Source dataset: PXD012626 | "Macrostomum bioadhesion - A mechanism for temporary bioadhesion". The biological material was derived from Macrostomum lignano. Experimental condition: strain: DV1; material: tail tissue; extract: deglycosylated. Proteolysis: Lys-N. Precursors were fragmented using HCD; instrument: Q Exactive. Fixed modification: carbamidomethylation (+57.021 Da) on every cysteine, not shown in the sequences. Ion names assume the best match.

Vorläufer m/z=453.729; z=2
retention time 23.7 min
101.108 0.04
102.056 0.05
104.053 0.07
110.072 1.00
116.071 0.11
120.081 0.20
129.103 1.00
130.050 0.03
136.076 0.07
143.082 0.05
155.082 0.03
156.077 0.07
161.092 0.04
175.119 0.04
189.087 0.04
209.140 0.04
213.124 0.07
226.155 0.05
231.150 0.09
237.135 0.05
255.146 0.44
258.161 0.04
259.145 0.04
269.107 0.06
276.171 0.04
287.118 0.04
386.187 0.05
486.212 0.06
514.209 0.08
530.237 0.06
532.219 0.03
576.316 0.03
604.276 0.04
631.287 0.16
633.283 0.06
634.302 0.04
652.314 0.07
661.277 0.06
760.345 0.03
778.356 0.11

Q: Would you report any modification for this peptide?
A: No reportable modification.

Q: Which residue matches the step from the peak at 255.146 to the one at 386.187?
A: Spacing 131.041 -> methionine (M), residue mass 131.040.

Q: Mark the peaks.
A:
- 255.146: y2
- 386.187: y3
- 530.237: y5
- 631.287: y6
- 778.356: y7
- 276.171: b2
- 652.314: b6
- 237.135: y2-H2O
- 760.345: y7-H2O
- 258.161: b2-H2O
- 259.145: b2-NH3
- 634.302: b6-H2O
- 101.108: a1
- 269.107: int. MH
- 104.053: Imm-M
- 110.072: Imm-H
- 120.081: Imm-F

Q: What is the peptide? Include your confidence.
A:
  KFTGSMHV: 0.99

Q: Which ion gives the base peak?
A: The m/z 110.072 peak is Imm-H, meaning the immonium ion of histidine.

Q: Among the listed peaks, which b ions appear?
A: b2 and b6.

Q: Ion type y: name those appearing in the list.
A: y2, y3, y5, y6 and y7.